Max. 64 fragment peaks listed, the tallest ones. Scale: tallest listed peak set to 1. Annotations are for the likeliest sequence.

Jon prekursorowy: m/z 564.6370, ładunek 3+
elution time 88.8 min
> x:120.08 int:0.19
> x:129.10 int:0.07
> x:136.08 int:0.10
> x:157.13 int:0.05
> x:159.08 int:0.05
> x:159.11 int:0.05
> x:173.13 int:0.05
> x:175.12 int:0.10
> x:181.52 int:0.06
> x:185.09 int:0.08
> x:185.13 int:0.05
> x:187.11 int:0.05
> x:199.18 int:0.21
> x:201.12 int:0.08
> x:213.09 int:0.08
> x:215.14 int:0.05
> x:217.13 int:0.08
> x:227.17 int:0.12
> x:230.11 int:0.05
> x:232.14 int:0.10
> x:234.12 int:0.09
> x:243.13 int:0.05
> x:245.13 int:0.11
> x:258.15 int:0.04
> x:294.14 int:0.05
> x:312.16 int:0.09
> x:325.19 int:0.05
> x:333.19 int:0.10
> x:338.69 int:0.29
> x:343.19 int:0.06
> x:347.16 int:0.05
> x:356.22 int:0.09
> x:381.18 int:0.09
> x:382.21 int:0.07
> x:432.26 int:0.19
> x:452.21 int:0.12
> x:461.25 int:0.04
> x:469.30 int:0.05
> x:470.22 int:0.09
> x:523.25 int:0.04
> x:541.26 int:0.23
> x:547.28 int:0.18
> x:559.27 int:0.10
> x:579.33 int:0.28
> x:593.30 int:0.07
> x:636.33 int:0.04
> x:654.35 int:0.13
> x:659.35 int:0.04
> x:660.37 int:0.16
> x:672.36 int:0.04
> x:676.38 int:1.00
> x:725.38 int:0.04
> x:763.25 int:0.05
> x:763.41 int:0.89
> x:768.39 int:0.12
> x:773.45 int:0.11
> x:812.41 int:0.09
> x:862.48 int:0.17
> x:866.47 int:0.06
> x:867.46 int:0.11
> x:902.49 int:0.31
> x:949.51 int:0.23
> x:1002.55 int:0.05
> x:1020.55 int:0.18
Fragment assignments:
y1 175.12
y3 333.19
y4 432.26
y5 579.33
y6 676.38
y6²⁺ 338.69
y7 763.41
y7²⁺ 382.21
y8 862.48
y9 949.51
y10 1020.55
b6 559.27
y6-NH3 659.35
b2-H2O 213.09
b3-H2O 312.16
b5-H2O 470.22
b6-H2O 541.26
b7-H2O 654.35
b8-H2O 725.38
b9-H2O 812.41
int. AL-CO 157.13
int. SA 159.08
int. VS-CO 159.11
int. TV-CO 173.13
int. SP 185.09
int. AL 185.13
int. VS 187.11
int. TV 201.12
int. PF-CO 217.13
int. SAA 230.11
int. PF 245.13
int. VSA 258.15
int. SAAL 343.19
immonium F 120.08
Suggested sequence: ETVSAALASVSPFVASR
Match probability: 0.99
Formula: C74H122N20O25; Theoretical neutral mass: 1690.8890 Da; Mass error: +0.1 ppm; Intensity explained: 66%; Bond coverage: 10 of 16; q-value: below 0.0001; Protein's organism: Toxoplasma gondii; Measured neutral mass: 1690.889 Da; Order not fixed by the main ion series: E1-A6, A15-S16

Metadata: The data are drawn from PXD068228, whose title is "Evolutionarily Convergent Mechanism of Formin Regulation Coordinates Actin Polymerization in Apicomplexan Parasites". Sampled organism(s): Toxoplasma gondii ME49. Recorded for this sample: strain: ME49; extract: in-gel tryptic digest. Enzymatic digestion was performed using trypsin. What were the spectra measured on? Orbitrap Eclipse.